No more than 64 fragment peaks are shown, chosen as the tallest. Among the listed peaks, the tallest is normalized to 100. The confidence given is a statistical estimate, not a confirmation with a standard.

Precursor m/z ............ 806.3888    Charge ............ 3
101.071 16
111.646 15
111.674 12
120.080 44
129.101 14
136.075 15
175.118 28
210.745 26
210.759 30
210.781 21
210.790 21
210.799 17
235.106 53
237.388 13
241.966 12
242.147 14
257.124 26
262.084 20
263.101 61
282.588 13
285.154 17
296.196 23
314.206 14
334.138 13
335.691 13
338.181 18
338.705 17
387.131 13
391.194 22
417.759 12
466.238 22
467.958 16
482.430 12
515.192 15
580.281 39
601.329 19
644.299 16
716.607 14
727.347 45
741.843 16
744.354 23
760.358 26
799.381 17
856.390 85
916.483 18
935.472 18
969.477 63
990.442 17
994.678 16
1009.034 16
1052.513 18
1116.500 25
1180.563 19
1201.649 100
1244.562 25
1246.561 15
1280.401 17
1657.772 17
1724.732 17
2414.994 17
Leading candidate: DFANTLVGVQQQM[Oxidation]LEFNQYR [0.99]
Monoisotopic mass: 2416.1481 Da; Precursor mass error: -1.5 ppm; Intensity explained: 51%; Backbone bonds with an ion: 11 of 19; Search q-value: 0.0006; Source protein: Spectrin beta chain (LOC116290061, A0A6P8HCV3); Observed mass: 2416.145 Da; Order not fixed by the main ion series: D1-F2, N4-Q11
Peaks accounted for:
175.118: y1
338.181: y2
466.238: y3
580.281: y4
727.347: y5
856.390: y6
969.477: y7
1116.500: y8
1244.562: y9
263.101: b2
334.138: b3
1052.513: y8-CH4SO
1180.563: y9-CH4SO
741.843: y11-H2O(2+)
644.299: b6-H2O
744.354: b7-NH3
235.106: a2
257.124: int(QQ)
285.154: int(GVQ)
296.196: int(TLV-H2O)
314.206: int(TLV)
101.071: Imm-Q
120.080: Imm-F
136.075: Imm-Y

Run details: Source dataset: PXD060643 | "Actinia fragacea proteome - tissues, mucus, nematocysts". Taxonomy: Actinia fragacea. Sample details: extract: SDT buffer protein extract, trypsin digest. The protease used was trypsin. Analysis was carried out on Q Exactive HF.